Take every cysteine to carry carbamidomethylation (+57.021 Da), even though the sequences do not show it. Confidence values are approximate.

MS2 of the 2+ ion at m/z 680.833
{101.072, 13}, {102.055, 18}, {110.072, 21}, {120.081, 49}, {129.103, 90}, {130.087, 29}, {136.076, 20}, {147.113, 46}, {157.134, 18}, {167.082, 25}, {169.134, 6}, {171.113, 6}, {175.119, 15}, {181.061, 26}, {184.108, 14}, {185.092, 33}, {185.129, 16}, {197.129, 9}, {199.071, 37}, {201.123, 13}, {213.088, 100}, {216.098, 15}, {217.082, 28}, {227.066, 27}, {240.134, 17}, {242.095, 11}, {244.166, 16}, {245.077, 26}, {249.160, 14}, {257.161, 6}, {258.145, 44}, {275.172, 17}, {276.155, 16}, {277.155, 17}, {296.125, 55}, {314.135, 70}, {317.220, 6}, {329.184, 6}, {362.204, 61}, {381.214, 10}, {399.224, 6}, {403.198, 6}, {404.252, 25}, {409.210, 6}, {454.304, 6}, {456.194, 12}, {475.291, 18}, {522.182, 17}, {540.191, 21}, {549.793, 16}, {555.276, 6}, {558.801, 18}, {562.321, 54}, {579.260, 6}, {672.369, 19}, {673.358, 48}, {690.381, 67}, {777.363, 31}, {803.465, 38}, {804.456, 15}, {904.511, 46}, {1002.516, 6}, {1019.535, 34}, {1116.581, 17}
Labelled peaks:
147.113  y1
275.172  y2
362.204  y3
475.291  y4
562.321  y5
690.381  y6
803.465  y7
904.511  y8
1019.535  y9
1116.581  y10
558.801  y10^2
245.077  b2
129.103  y1-H2O
130.087  y1-NH3
257.161  y2-H2O
258.145  y2-NH3
672.369  y6-H2O
673.358  y6-NH3
1002.516  y9-NH3
549.793  y10-H2O^2
227.066  b2-H2O
540.191  b5-H2O
102.055  a1
217.082  a2
314.135  a3
185.092  int DP-CO
201.123  int SL
213.088  int DP
216.098  int QS
329.184  int IQS
555.276  int PDTIQ
101.072  immonium Q
Putative IDs:
  EDPDTIQSLSQK, 99%
Modifications: none; Chemical formula: C56H93N15O24; Calculated mass: 1359.6518 Da; Intensity explained: 66%; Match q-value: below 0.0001; From protein: Small GTPase RAC (rac-1, Q7RW05); Protein positions: 127-138; Protein's organism: Neurospora crassa; Measured neutral mass: 1359.651 Da; Residues whose order the peaks leave open: E1-D2

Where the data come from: The sample was prepared from Neurospora crassa. Digest: trypsin. Data were collected on Q Exactive.